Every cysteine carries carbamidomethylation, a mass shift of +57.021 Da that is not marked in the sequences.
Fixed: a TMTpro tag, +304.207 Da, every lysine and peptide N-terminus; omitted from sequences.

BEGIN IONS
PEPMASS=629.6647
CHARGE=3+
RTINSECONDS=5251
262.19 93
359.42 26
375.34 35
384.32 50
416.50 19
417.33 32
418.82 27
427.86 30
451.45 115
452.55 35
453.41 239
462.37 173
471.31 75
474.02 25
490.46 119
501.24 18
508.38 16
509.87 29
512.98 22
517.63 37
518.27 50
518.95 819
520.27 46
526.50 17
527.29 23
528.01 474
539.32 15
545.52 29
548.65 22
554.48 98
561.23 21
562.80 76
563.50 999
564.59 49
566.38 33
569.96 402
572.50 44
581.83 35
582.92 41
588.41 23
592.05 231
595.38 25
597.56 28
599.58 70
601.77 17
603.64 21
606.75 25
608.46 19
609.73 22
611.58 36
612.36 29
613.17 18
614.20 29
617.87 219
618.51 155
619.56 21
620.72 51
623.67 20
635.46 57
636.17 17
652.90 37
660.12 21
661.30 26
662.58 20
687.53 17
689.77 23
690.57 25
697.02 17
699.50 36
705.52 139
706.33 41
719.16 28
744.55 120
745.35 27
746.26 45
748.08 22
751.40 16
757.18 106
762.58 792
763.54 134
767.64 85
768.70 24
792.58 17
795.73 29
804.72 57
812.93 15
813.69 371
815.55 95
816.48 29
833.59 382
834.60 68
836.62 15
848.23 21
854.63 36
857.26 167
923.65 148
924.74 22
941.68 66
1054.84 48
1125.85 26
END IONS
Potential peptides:
1) DSLFSSLAGSQDLSR (0.99)
Mods: only the fixed ones | Molecular formula: C74[13C]7H132N20[15N]2O29 | Error: +0.9 ppm | Explained intensity: 66% | Bonds covered: 11 of 14 | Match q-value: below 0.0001 | Protein match: Rho guanine nucleotide exchange factor 18 (ARHGEF18, Q6ZSZ5) | Organism: Homo sapiens | Measured neutral mass: 1885.972 Da | Order not shown by the fragments: D1-F4
Fragment annotation: 262.19 = y2+, 375.34 = y3+, 417.33 = y8++, 474.02 = y9++, 490.46 = y4+, 518.95 = b7-H2O++, 528.01 = b7++, 554.48 = b8-H2O++, 563.50 = b8++, 592.05 = b9++, 618.51 = y5+, 619.56 = y5+ isotope, 705.52 = y6+, 706.33 = y6+ isotope, 744.55 = y7-H2O+, 757.18 = b12++, 762.58 = y7+, 763.54 = y7+ isotope, 767.64 = b4+, 768.70 = b4+ isotope, 813.69 = b13++, 815.55 = y8-H2O+, 816.48 = y8-H2O+ isotope, 833.59 = y8+, 834.60 = y8+ isotope, 854.63 = b5+, 857.26 = b14++, 923.65 = b6-H2O+, 924.74 = b6-H2O+ isotope, 941.68 = b6+, 1054.84 = b7+, 1125.85 = b8+

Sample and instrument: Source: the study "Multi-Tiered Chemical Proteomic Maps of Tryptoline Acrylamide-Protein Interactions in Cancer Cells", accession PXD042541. The biological source of the sample is Homo sapiens. Recorded for this sample: strain: Ramos; material: cells. The digesting enzyme was trypsin. MS/MS fragmentation: CID. The fragment scans are low resolution (about ±0.5 m/z).